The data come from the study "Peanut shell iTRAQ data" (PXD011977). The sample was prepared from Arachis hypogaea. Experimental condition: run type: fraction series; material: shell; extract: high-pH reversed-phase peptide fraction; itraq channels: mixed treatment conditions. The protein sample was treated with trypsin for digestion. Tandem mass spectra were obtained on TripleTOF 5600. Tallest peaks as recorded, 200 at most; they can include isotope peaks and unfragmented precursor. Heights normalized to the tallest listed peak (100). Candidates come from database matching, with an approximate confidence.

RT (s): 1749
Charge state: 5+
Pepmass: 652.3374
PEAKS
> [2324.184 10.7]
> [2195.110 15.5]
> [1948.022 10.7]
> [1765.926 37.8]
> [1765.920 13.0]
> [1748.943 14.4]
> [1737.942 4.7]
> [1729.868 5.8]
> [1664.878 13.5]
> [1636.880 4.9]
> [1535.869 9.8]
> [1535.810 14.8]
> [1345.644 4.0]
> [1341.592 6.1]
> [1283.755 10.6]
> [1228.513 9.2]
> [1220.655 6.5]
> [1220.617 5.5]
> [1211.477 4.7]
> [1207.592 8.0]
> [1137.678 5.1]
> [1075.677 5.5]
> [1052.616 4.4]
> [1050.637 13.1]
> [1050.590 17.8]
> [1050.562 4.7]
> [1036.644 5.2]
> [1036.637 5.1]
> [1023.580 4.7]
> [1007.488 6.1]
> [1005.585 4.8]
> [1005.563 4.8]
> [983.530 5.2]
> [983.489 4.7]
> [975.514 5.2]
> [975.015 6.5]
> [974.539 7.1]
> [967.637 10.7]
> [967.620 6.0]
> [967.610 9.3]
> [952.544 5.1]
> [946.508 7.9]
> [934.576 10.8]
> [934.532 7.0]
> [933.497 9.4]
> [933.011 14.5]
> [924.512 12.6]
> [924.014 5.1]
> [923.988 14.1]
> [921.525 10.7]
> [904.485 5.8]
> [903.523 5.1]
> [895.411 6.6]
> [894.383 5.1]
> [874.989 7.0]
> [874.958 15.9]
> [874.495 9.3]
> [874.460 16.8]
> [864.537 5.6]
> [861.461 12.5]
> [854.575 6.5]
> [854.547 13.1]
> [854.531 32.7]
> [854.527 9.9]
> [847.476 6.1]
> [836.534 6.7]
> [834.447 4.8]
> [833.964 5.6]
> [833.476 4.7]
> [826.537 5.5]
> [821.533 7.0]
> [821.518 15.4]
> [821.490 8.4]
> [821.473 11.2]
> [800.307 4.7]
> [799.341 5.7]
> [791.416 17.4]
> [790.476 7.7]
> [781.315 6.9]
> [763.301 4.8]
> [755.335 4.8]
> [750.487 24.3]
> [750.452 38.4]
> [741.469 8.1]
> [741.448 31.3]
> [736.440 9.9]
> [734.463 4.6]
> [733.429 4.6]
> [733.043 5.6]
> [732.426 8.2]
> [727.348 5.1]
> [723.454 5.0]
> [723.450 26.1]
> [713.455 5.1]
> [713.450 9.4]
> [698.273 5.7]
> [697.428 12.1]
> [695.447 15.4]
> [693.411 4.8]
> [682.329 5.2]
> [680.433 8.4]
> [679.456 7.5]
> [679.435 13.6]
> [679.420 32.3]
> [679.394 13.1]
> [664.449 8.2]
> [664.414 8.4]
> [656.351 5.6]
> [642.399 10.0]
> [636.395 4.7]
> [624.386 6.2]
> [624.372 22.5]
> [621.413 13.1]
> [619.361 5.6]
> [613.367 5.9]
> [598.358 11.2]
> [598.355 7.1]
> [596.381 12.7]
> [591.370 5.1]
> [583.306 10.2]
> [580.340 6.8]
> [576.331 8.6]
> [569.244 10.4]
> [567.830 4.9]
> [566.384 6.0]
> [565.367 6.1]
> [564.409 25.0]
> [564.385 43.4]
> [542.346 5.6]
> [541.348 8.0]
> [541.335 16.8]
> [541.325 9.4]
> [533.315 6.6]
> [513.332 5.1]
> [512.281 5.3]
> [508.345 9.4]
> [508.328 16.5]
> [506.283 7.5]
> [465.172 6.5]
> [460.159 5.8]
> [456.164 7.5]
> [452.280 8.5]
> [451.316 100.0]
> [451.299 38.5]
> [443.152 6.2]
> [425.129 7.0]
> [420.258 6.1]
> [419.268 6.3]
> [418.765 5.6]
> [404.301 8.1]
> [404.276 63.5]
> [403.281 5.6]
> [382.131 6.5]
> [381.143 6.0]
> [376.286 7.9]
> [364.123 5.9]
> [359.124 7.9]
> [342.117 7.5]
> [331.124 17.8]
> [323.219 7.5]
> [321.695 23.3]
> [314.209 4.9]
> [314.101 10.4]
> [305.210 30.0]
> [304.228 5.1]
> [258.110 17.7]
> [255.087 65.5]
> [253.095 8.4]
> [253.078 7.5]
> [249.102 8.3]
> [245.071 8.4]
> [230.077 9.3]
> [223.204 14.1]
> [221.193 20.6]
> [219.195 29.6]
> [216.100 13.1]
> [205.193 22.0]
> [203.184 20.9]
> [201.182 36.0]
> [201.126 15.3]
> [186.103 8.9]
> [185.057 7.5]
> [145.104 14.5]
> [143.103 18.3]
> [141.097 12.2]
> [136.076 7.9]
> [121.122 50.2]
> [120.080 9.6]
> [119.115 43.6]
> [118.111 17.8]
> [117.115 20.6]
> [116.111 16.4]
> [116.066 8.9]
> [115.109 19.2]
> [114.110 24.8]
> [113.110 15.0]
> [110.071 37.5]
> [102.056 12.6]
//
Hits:
* [iTRAQ8plex]-VHTVLISTQHDETVTNDEIAADLK[iTRAQ8plex], near certain
PTMs: an iTRAQ 8-plex tag on the N-terminus and an iTRAQ 8-plex tag on K24
Monoisotopic mass: 3256.7401 Da
Explained intensity: 44%
Bonds covered: 19 of 23
Source protein: S-adenosylmethionine synthase (Ahy_A06g027289, I6XQQ7)
Taxon: Arachis hypogaea
What each peak is:
102.06	imm(E)
110.07	imm(H)
113.11	tag reporter
114.11	tag reporter
115.11	tag reporter
116.11	tag reporter
117.12	tag reporter
118.11	tag reporter
119.12	tag reporter
121.12	tag reporter
258.11	internal-AAD
305.21	intact tag
314.21	internal-TVL
321.70	b3 2+
331.12	internal-TND
364.12	internal-HDE-H2O
376.29	a1
382.13	internal-HDE
404.28	b1
418.77	b5-H2O 2+
451.32	y1
460.16	internal-TNDE
513.33	a2
541.34	b2
542.35	b2 iso1
564.41	y2
624.37	b3-H2O
642.40	b3
679.44	y3
680.43	y3 iso1
713.46	a4
723.45	b4-H2O
732.43	y4-H2O
733.43	y4-H2O iso1
741.45	b4
750.45	y4
821.49	y5
826.54	a5
836.53	b5-H2O
854.55	b5
874.46	b13-H2O 2+
874.96	b13-H2O 2+ iso1
923.99	b14-H2O 2+
924.51	b14-NH3 2+
933.01	b14 2+
933.50	b14 2+ iso1
934.58	y6
967.64	b6
974.54	b15-H2O 2+
975.02	b15-NH3 2+
975.51	b15-NH3 2+ iso1
983.53	b15 2+
1036.64	b7-H2O
1137.68	b8-H2O
1283.76	b9
1535.87	b11
1636.88	a12
1664.88	b12
1737.94	a13
1748.94	b13-NH3
1765.93	b13
1948.02	b15-H2O
2195.11	b17
2324.18	b18